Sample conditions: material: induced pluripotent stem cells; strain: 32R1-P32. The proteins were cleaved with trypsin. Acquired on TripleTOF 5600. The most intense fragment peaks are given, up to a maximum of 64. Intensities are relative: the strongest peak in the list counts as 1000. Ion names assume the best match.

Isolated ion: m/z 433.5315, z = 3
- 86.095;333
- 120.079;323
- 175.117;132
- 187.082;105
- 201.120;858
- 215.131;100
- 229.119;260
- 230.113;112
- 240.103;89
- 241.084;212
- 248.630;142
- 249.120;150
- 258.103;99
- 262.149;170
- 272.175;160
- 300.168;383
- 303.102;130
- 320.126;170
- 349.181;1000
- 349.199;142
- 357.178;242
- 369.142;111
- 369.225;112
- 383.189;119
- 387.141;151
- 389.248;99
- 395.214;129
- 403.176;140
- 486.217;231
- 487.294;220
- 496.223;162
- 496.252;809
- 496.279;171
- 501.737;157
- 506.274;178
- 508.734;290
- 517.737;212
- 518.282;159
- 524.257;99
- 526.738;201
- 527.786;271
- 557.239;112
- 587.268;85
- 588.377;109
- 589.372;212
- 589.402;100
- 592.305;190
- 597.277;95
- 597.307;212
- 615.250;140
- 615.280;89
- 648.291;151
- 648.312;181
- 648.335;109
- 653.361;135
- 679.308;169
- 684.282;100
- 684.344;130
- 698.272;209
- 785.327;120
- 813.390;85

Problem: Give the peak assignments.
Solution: 175.117 y1 | 262.149 y2 | 349.181 y3 | 496.252 y4 | 248.630 y4 2+ | 597.307 y5 | 684.344 y6 | 813.390 y7 | 229.119 b2 | 357.178 b3 | 486.217 b4 | 615.250 b5 | 526.738 y9-H2O 2+ | 684.282 b6-H2O | 785.327 b7-H2O | 201.120 a2 | 587.268 a5 | 86.095 immonium L/I | 120.079 immonium F

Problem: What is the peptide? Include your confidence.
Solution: DIQEESTFSSR (99%)

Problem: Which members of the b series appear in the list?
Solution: b2, b3, b4 and b5.

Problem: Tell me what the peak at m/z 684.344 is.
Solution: You are looking at y6 at m/z 684.344, which corresponds to the last 6 residues (STFSSR), charge 1+.